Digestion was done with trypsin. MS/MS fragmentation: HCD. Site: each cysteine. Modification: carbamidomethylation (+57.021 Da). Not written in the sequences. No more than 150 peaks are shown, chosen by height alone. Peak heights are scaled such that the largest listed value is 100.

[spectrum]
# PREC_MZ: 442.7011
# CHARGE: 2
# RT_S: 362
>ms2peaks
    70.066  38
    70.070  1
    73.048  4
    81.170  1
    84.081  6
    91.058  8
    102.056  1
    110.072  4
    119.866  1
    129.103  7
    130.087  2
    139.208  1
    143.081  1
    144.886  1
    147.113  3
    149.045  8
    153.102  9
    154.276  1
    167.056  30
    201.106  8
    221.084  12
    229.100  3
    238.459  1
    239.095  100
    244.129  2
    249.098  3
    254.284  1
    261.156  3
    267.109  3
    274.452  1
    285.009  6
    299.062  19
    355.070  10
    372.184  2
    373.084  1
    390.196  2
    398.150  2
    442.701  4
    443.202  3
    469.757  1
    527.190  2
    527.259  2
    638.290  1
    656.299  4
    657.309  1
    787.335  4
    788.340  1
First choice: PMEHENK
Estimated probability: 0.95
Modified residues: none
Share of listed intensity explained: 33%
Bonds covered: 6 of 6
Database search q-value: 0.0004
Order taken from the database: none
Fragment assignments:
70.066	imm. P
84.081	imm. K-NH3
102.056	imm. E
110.072	imm. H
129.103	y1-H2O
130.087	y1-NH3
147.113	y1
201.106	a2
229.100	b2
244.129	y2-NH3
249.098	int EH-H2O
261.156	y2
267.109	int EH
372.184	y3-H2O
390.196	y3
398.150	int MEH
442.701	precursor²⁺
443.202	precursor²⁺+i
527.190	int MEHE
527.259	y4
638.290	y5-H2O
656.299	y5
787.335	y6
788.340	y6+i